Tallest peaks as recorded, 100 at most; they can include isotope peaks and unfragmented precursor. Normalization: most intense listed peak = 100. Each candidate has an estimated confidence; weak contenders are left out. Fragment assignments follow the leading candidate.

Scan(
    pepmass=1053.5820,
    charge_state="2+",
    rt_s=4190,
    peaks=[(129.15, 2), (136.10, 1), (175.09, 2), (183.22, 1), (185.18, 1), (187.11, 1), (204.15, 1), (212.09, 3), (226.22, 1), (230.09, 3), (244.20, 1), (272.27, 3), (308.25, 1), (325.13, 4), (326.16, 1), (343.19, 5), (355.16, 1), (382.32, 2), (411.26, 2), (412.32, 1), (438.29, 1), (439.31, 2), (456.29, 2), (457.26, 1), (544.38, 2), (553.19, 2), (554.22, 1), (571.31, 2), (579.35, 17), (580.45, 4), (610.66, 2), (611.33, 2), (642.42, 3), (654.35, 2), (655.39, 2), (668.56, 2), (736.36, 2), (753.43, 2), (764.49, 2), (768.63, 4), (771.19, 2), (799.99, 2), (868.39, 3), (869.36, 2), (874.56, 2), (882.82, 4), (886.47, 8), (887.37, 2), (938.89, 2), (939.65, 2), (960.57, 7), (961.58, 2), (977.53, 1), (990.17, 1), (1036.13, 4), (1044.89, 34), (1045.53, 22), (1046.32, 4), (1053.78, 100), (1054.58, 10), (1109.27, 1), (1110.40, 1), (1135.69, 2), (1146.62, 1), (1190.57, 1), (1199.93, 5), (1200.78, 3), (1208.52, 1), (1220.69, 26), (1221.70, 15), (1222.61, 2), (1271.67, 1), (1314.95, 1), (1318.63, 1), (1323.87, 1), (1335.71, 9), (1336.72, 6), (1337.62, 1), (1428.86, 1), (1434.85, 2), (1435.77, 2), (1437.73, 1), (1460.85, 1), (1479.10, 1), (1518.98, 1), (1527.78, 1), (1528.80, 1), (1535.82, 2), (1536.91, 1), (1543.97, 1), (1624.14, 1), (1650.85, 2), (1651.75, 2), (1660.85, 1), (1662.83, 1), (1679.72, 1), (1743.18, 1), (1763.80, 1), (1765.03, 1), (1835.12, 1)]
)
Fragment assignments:
175.09,y1 +R
272.27,y2 +P
579.35,y5 +PPL
764.49,y7 +GK
960.57,y9 +PV
1220.69,y11 +PY
1335.71,y12 +D
668.56,y12^2
1434.85,y13 +V
1535.82,y14 +T
768.63,y14^2
1650.85,y15 +D
882.82,y16^2 +I
230.09,b2 +QT
343.19,b3 +I
456.29,b4 +I
571.31,b5 +D
886.47,b8 +TVD
1146.62,b10 +PY
1527.78,b14
1835.12,b17 +PPL
1318.63,y12-NH3
212.09,b2-H2O
325.13,b3-H2O
438.29,b4-H2O
439.31,b4-NH3
553.19,b5-H2O
654.35,b6-H2O
655.39,b6-NH3
753.43,b7-H2O
868.39,b8-H2O
1044.89,precursor-H2O^2
1045.53,precursor-NH3^2
136.10,immonium Y
580.45,y5 isotope
887.37,b8 isotope
961.58,y9 isotope
1221.70,y11 isotope
1336.72,y12 isotope
1435.77,y13 isotope
1528.80,b14 isotope
1536.91,y14 isotope
1651.75,y15 isotope
Possible sequences:
1. QTIIDTVDPYPVGKPPLPR (confident, 99%)
Mods: none
Calculated mass: 2105.1521 Da
Source protein: Rap guanine nucleotide exchange factor 2 (Rapgef2, A0A0A6YWG7)
Location: 140-158
Organism: Mus musculus

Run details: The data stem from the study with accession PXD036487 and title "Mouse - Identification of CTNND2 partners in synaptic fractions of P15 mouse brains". Sample organism: Mus musculus. The peptides result from digestion with trypsin. MS/MS on Orbitrap Fusion, fragmentation by HCD. The fragment scans are low resolution (about ±0.5 m/z).